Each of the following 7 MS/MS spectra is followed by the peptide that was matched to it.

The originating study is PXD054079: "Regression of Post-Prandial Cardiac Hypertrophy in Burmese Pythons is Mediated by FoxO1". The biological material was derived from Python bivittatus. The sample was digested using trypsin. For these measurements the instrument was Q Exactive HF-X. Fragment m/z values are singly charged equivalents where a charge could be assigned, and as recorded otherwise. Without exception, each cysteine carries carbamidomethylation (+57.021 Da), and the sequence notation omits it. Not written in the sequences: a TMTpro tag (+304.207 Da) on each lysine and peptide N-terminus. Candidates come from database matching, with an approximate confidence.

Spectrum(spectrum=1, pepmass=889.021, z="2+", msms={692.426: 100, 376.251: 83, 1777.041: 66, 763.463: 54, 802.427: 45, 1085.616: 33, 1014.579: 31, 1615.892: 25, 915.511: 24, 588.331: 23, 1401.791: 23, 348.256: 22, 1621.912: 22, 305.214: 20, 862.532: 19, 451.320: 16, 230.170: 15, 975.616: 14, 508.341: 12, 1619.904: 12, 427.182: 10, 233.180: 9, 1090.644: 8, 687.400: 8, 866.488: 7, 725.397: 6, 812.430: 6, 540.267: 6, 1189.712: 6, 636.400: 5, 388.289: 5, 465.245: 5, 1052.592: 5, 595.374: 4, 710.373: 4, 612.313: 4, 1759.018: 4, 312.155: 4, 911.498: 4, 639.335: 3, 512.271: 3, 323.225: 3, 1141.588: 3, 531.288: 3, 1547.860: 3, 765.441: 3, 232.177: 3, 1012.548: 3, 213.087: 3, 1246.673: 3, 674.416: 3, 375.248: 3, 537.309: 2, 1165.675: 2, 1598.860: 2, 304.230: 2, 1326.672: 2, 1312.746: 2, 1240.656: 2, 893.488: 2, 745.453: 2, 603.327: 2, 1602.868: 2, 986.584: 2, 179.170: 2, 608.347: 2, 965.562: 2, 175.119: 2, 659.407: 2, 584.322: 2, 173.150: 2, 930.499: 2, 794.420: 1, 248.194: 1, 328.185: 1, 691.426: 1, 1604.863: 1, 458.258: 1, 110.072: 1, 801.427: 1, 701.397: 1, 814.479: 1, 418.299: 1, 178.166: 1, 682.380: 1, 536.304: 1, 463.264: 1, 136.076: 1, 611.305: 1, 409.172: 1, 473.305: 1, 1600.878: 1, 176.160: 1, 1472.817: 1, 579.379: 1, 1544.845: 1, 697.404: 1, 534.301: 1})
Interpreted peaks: 451.320 y(1); 508.341 y(2); 595.374 y(3); 692.426 y(4); 763.463 y(5); 862.532 y(6); 975.616 y(7); 1090.644 y(8); 1189.712 y(9); 1401.791 y(11); 701.397 y(11)++; 376.251 b(1); 473.305 b(2); 588.331 b(3); 687.400 b(4); 802.427 b(5); 915.511 b(6); 1014.579 b(7); 1085.616 b(8); 674.416 y(4)-H2O; 745.453 y(5)-H2O; 537.309 y(8)-NH3++; 348.256 a(1); 659.407 a(4); 986.584 a(7); 1777.041 parent; 213.087 int PD; 312.155 int PDV; 328.185 int VDI; 427.182 int PDVD; 540.267 int PDVDI; 639.335 int PDVDIV; 305.214 cleaved tag
Candidate: APDVDIVAPSGK
Estimated confidence: 0.99
Chemical formula: C67[13C]14H135N15[15N]4O24; Protein: Protein AHNAK2 isoform X1 (AHNAK2, A0A9F5IB33)

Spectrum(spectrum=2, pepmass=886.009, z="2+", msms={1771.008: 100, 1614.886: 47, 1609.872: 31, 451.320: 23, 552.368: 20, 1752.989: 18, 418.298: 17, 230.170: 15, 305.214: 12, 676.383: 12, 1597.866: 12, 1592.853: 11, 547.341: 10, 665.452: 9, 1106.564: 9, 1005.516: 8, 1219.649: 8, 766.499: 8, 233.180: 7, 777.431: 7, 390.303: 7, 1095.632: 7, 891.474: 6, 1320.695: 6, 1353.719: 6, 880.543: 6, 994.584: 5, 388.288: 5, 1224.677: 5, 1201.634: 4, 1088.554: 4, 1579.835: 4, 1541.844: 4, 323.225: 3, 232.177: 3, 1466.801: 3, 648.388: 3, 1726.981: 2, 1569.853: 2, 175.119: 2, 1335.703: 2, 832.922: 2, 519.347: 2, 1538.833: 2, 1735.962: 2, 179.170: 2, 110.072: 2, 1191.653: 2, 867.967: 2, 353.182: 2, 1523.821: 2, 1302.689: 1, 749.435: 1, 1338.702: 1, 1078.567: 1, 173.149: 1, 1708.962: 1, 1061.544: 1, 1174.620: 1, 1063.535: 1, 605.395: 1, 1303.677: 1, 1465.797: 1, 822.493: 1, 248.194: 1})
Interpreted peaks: 451.320 y(1); 552.368 y(2); 665.452 y(3); 766.499 y(4); 880.543 y(5); 994.584 y(6); 1095.632 y(7); 1224.677 y(8); 1353.719 y(9); 418.298 b(1); 547.341 b(2); 676.383 b(3); 777.431 b(4); 891.474 b(5); 1005.516 b(6); 1106.564 b(7); 1219.649 b(8); 1320.695 b(9); 1335.703 y(9)-H2O; 1088.554 b(7)-H2O; 1201.634 b(8)-H2O; 1302.689 b(9)-H2O; 1303.677 b(9)-NH3; 390.303 a(1); 519.347 a(2); 648.388 a(3); 749.435 a(4); 1078.567 a(7); 1191.653 a(8); 1771.008 parent; 305.214 cleaved tag
Candidate: LEETNNTLTK
Estimated confidence: 0.99
Chemical formula: C64[13C]14H133N15[15N]4O26; Protein: non-specific serine/threonine protein kinase (ROCK1, A0A9F5MXX4)

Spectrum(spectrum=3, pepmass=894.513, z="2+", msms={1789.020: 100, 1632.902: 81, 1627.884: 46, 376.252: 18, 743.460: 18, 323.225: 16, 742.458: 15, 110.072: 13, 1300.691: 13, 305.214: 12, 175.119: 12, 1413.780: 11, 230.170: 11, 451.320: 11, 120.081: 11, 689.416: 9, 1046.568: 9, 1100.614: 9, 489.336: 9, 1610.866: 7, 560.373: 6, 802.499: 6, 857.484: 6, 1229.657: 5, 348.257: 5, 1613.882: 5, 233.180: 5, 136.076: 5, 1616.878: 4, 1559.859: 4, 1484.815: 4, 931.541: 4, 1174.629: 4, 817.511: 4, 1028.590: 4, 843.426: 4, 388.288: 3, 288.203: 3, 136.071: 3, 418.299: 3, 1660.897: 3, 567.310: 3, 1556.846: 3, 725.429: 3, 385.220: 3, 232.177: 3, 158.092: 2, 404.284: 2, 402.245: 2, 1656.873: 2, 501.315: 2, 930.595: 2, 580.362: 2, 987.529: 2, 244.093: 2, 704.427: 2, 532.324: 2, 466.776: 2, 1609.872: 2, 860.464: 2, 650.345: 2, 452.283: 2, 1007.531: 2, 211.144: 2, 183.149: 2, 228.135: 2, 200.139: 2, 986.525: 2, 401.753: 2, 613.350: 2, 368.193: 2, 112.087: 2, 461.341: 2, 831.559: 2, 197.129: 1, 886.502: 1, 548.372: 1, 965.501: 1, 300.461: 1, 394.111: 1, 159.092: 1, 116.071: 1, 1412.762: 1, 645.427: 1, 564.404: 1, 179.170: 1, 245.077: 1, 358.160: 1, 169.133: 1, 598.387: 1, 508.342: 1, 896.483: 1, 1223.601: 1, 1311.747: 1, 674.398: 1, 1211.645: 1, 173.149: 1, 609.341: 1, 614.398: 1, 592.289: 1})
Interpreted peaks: 175.119 y(1); 288.203 y(2); 402.245 y(3); 501.315 y(4); 614.398 y(5); 742.458 y(6); 857.484 y(7); 986.525 y(8); 650.345 y(11)++; 1412.762 y(12); 376.252 b(1); 489.336 b(2); 560.373 b(3); 689.416 b(4); 802.499 b(5); 931.541 b(6); 1046.568 b(7); 1174.629 b(8); 158.092 y(1)-NH3; 385.220 y(3)-NH3; 725.429 y(6)-NH3; 348.257 a(1); 461.341 a(2); 358.160 int LED; 112.087 Imm-R-NH3; 305.214 cleaved tag; 987.529 y(8) 13C
Candidate: ALAELEDQLVNLR
Estimated confidence: 0.99
Chemical formula: C72[13C]7H135N19[15N]2O25; Protein: Nesprin-1 isoform X2 (SYNE1, A0A9F5IQ97)

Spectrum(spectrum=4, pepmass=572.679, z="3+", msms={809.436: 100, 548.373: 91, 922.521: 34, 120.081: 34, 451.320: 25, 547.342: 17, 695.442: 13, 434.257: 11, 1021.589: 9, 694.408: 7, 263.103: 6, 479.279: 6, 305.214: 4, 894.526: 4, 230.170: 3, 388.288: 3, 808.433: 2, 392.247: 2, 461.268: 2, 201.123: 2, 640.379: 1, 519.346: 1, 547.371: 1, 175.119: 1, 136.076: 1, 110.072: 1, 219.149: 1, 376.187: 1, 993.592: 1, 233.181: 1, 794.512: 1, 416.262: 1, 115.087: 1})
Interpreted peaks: 451.320 y(1); 548.373 y(2); 695.442 y(3); 794.512 y(4); 434.257 b(1); 547.342 b(2); 694.408 b(3); 809.436 b(4); 922.521 b(5); 1021.589 b(6); 519.346 a(2); 894.526 a(5); 993.592 a(6); 263.103 int FD; 376.187 int IFD; 120.081 Imm-F; 305.214 cleaved tag
Candidate: EIFDIVFPK
Estimated confidence: 0.99
Chemical formula: C71[13C]14H132N12[15N]4O20; Protein: Lon protease homolog, mitochondrial (LONP1, A0A9F2QZN8)

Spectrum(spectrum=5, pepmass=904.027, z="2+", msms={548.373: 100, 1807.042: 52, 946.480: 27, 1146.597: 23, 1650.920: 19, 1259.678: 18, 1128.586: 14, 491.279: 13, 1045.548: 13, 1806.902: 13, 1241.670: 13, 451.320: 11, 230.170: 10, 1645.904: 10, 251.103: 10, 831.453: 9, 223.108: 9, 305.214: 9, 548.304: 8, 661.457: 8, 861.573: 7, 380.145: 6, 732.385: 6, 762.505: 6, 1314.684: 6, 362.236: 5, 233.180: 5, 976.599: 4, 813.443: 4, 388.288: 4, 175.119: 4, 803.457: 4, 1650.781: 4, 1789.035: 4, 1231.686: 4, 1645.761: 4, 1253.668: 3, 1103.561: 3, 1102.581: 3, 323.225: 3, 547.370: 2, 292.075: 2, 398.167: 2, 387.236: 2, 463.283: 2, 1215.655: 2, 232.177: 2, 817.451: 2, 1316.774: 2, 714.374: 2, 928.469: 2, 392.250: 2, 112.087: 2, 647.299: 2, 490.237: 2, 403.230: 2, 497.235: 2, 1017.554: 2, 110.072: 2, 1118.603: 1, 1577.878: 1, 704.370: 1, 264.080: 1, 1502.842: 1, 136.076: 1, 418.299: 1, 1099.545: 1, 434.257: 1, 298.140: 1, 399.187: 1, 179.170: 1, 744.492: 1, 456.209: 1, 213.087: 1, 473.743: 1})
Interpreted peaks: 451.320 y(1); 548.373 y(2); 661.457 y(3); 762.505 y(4); 861.573 y(5); 976.599 y(6); 1316.774 y(10); 362.236 b(1); 491.279 b(2); 548.304 b(3); 732.385 b(5); 831.453 b(6); 946.480 b(7); 1045.548 b(8); 1146.597 b(9); 1259.678 b(10); 744.492 y(4)-H2O; 714.374 b(5)-H2O; 813.443 b(6)-H2O; 928.469 b(7)-H2O; 1128.586 b(9)-H2O; 1241.670 b(10)-H2O; 463.283 a(2); 803.457 a(6); 1017.554 a(8); 1118.603 a(9); 1231.686 a(10); 1807.042 parent; 399.187 int PSVD; 305.214 cleaved tag
Candidate: GEGPSVDVTIPK
Estimated confidence: 0.99
Chemical formula: C68[13C]14H137N15[15N]4O25; Protein: LOW QUALITY PROTEIN: neuroblast differentiation-associated protein AHNAK-like (LOC103063636, A0A9F5N5L0)

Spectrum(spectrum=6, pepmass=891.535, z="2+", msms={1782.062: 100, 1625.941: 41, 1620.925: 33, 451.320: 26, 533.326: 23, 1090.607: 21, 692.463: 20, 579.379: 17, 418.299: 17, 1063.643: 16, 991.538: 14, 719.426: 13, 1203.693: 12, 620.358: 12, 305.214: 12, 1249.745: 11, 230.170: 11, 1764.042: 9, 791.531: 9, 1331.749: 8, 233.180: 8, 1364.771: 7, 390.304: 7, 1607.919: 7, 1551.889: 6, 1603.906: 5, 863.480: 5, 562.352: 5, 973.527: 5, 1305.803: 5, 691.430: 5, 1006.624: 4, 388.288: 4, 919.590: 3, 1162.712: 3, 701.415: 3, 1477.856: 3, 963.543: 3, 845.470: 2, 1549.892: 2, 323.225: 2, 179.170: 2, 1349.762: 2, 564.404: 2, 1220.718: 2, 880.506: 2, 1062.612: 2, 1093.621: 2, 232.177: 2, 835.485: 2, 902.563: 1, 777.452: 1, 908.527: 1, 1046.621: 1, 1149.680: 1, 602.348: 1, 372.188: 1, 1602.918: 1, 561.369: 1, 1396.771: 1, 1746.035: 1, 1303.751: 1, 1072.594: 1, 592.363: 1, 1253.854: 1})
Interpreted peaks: 451.320 y(1); 579.379 y(2); 692.463 y(3); 791.531 y(4); 919.590 y(5); 1006.624 y(6); 1063.643 y(7); 1162.712 y(8); 1249.745 y(9); 1364.771 y(10); 418.299 b(1); 533.326 b(2); 620.358 b(3); 719.426 b(4); 863.480 b(6); 991.538 b(7); 1090.607 b(8); 1203.693 b(9); 1331.749 b(10); 561.369 y(2)-H2O; 562.352 y(2)-NH3; 902.563 y(5)-NH3; 1046.621 y(7)-NH3; 602.348 b(3)-H2O; 701.415 b(4)-H2O; 845.470 b(6)-H2O; 973.527 b(7)-H2O; 1072.594 b(8)-H2O; 390.304 a(1); 592.363 a(3); 691.430 a(4); 835.485 a(6); 963.543 a(7); 1062.612 a(8); 1303.751 a(10); 1782.062 parent; 372.188 int VGSQ; 305.214 cleaved tag
Candidate: IDSVGSQVLQK
Estimated confidence: 0.99
Chemical formula: C66[13C]14H138N16[15N]4O24; Protein: Prolargin isoform X1 (PRELP, A0A9F5ITW7)

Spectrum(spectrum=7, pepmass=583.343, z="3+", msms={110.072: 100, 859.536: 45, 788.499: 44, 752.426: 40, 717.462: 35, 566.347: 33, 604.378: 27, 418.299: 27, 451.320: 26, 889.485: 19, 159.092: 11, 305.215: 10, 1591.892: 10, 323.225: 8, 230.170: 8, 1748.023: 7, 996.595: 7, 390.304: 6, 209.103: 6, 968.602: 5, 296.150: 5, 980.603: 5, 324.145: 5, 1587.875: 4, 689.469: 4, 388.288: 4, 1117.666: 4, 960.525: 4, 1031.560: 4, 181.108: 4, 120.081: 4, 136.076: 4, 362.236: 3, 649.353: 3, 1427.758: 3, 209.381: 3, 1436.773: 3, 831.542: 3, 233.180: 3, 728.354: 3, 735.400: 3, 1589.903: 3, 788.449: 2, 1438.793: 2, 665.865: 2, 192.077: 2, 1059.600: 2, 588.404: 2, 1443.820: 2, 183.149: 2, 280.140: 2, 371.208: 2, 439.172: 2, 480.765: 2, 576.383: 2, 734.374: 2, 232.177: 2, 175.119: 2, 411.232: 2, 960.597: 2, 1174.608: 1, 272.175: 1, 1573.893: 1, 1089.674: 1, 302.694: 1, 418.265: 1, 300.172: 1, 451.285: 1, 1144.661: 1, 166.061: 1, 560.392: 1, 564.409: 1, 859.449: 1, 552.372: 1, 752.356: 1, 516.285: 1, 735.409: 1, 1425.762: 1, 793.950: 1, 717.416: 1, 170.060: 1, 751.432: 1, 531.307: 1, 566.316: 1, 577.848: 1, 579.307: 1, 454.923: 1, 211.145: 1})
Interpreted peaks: 451.320 y(1); 566.347 y(2); 752.426 y(3); 889.485 y(4); 960.525 y(5); 480.765 y(5)++; 1031.560 y(6); 516.285 y(6)++; 665.865 y(8)++; 418.299 b(1); 604.378 b(2); 717.462 b(3); 788.499 b(4); 859.536 b(5); 996.595 b(6); 649.353 b(8)++; 735.400 y(3)-NH3; 390.304 a(1); 576.383 a(2); 689.469 a(3); 831.542 a(5); 968.602 a(6); 1748.023 parent; 181.108 int AH-CO; 209.103 int AH; 272.175 int WL-CO; 280.140 int AAH; 296.150 int HW-CO; 300.172 int WL; 324.145 int HW; 371.208 int WLA; 439.172 int HWD; 110.072 Imm-H; 159.092 Imm-W; 305.215 cleaved tag
Candidate: IWLAAHWDK
Estimated confidence: 0.99
Chemical formula: C72[13C]14H128N16[15N]4O18